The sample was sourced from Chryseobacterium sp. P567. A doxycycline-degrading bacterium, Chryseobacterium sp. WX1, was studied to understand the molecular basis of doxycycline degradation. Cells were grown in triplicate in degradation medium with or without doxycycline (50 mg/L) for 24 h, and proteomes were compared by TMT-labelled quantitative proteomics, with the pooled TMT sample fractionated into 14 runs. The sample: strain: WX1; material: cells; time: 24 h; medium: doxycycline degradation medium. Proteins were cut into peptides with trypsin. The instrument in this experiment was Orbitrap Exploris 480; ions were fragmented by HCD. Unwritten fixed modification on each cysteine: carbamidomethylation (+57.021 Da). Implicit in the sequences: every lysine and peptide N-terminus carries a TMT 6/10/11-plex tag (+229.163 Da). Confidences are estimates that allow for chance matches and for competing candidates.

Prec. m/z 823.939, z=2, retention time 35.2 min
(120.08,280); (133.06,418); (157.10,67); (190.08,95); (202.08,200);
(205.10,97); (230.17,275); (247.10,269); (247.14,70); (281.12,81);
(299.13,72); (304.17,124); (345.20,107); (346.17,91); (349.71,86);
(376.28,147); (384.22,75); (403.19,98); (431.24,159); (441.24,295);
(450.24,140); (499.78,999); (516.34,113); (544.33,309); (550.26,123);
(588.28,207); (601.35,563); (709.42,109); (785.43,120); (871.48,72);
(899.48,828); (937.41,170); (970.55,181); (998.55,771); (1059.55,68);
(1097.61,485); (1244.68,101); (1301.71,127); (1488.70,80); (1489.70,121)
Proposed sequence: SNLGPSNVVFGVGGN 99%
Modified residues: only the fixed ones | Chemical formula: C69[13C]4H116N19[15N]O23 | Bonds covered: 12 of 14 | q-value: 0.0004 | Residues the ladder does not order: S1-N2, P5-S6
Fragment assignments:
b7 899.48
b8 998.55
b4 601.35
b9 1097.61
y1 133.06
b3 544.33
immonium F 120.08
intact tag 230.17
y3 247.10
a8 970.55
b2 431.24
b11 1301.71
VFG internal 304.17
y6 550.26
b6 785.43
a3 516.34
b10 1244.68
y5 403.19
FG internal 205.10
y2 190.08
y4 346.17
PSN-H2O internal 281.12
a7 871.48
PSN internal 299.13
VF internal 247.14
GV internal 157.10